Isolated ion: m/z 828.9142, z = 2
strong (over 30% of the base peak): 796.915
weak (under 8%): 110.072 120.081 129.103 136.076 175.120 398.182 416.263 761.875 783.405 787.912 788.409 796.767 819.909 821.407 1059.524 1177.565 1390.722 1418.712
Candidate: not identified
Precursor neutral mass: 1655.814 Da

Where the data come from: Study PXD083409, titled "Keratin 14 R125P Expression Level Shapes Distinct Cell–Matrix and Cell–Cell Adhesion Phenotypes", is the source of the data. Sampled organism(s): Homo sapiens. Recorded for this sample: material: integrin adhesion complexes from keratinocytes; time: 72 h culture; extract: DTBP-crosslinked integrin adhesion complex isolation, in-gel trypsin digestion. The protease here was trypsin. The mass spectrometer used for acquisition was Q Exactive HF.